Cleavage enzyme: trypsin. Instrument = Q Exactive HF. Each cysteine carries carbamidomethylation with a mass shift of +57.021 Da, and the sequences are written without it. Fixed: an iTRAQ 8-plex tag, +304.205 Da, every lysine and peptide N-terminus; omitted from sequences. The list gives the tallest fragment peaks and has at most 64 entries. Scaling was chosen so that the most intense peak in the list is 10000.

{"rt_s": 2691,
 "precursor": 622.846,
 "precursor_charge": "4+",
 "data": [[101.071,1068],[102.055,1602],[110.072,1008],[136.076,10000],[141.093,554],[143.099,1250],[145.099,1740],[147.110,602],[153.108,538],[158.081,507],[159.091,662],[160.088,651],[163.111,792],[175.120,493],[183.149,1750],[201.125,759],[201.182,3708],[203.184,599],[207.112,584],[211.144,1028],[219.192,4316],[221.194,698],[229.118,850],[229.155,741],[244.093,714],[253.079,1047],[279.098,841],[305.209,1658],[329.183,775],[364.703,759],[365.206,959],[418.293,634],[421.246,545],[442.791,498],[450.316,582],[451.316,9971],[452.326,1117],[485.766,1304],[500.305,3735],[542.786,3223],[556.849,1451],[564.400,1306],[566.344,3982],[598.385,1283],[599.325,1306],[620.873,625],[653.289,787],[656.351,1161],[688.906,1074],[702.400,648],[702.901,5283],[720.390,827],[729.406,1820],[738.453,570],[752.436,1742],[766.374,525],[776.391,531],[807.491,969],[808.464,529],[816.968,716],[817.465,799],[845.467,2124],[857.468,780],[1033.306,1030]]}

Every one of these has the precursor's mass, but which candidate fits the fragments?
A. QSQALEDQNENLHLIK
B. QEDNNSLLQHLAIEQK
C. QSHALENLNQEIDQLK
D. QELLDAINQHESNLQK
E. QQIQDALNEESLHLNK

QSHALENLNQEIDQLK, candidate C. b and y ions matched in the spectrum: 2 for A, 1 for B, 12 for C, 1 for D and 1 for E.

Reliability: 0.99
Fragment annotation:
mz,ion
101.071,imm Q
102.055,imm E
110.072,imm H
305.209,whole tag
329.183,b3^2
364.703,b4^2
421.246,b5^2
451.316,y1
485.766,b6^2
542.786,b7^2
564.400,y2
599.325,b8^2
656.351,b9^2
702.901,y9^2
720.390,b10^2
776.391,b11-17^2
807.491,y4